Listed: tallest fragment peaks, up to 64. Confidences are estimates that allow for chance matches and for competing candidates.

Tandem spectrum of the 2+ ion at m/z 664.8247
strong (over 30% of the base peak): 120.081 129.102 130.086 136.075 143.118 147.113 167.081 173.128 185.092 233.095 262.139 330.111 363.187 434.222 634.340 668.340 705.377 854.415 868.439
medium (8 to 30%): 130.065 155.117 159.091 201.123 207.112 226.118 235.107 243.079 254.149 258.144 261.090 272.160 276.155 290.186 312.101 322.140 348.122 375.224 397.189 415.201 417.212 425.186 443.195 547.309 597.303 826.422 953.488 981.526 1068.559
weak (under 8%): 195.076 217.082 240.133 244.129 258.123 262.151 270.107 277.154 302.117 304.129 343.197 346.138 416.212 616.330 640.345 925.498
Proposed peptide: EMSLYASLASEK
Estimated probability: 0.99
Precursor error: +1.4 ppm; Explained intensity: 61%; Cleavages seen: 10 of 11; Taxon: Mus musculus; Measured neutral mass: 1327.635 Da; Order taken from the database: E1-M2
Assigned peaks:
mz,ion
147.11,y1
276.16,y2
363.19,y3
434.22,y4
547.31,y5
634.34,y6
705.38,y7
868.44,y8
981.53,y9
1068.56,y10
261.09,b2
348.12,b3
129.10,y1-H2O
130.09,y1-NH3
258.14,y2-H2O
416.21,y4-H2O
616.33,y6-H2O
243.08,b2-H2O
330.11,b3-H2O
443.20,b4-H2O
233.10,a2
173.13,SL-CO internal
201.12,SL internal
207.11,YA-CO internal
217.08,SE internal
235.11,YA internal
254.15,ASL-H2O internal
272.16,ASL internal
277.15,LY internal
304.13,YAS-H2O internal
322.14,YAS internal
343.20,ASLA internal
136.08,Y immonium

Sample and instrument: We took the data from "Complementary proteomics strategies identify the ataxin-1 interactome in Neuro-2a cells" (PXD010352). This sample is of Mus musculus origin. Conditions of this sample: strain: Neuro-2a; material: cell lysate pulldown; genotype: GFP-ataxin-1[85Q] expression; treatment: arsenite; dose: 300 uM; time: 1 h arsenite after 24 h transfection; extract: GFP-trap pulldown. enzyme=trypsin. Acquisition was done on Q Exactive.